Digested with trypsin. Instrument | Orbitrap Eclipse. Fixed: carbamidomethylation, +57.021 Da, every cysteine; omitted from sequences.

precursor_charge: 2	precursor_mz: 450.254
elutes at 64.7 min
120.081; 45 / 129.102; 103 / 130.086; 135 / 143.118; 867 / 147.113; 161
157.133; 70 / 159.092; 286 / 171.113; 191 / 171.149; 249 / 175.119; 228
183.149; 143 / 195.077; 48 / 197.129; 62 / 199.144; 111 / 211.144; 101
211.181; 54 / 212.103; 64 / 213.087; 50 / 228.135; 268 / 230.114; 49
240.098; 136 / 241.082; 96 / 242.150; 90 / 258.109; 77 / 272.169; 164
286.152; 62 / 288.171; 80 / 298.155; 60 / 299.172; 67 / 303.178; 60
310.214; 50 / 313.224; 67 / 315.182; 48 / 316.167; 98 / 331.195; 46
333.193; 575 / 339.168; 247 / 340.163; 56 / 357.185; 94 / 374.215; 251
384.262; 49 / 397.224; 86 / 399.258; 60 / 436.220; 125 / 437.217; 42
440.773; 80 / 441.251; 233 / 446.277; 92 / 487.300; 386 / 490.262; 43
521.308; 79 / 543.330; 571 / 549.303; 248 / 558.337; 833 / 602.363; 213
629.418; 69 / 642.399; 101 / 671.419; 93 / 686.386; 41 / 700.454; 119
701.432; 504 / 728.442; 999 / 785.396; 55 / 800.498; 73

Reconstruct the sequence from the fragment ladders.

Converting the precursor at m/z 450.254 (2+) to neutral mass gives 898.493 Da.

With water plus a proton (19.018) as the starting point, the y ladder from the C-terminus reads:
y1 147.113: +128.095 = K
y2 333.193: +186.080 = W
y3 446.277: +113.084 = L/I
y4 543.330: +97.053 = P
y5 642.399: +99.069 = V
Subtracting the last y ion from MH+: 257.10 = possibly A + W, or C(+57.02) + P, or E + Q

Partial sequence: (257.10 Da)VPLWK. Mass does not tell L from I, so L stands for either.

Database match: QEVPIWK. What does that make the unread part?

QE accounts for the 257.10 gap (calc. 257.101).
Its calculated mass is 898.491 Da, and the precursor gives 898.493.

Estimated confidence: high
Interpreted peaks:
129.102  y1-H2O+
130.086  y1-NH3+
147.113  y1+
159.092  immonium W
230.114  a2+
240.098  b2-H2O+
241.082  b2-NH3+
258.109  b2+
272.169  y4++
310.214  internal-VPI
315.182  y2-H2O+
316.167  y2-NH3+
333.193  y2+
339.168  b3-H2O+
397.224  internal-PIW
436.220  b4-H2O+
441.251  p-H2O++
446.277  y3+
543.330  y4+
549.303  b5-H2O+
642.399  y5+
Likely interfering peptide: GIGLAIAQR [z=2] - b2+ 171.113, y1+ 175.119, b3+ 228.135, y2+ 303.178, y3+ 374.215, y4+ 487.300, y5+ 558.337, y6+ 671.419, y7+ 728.442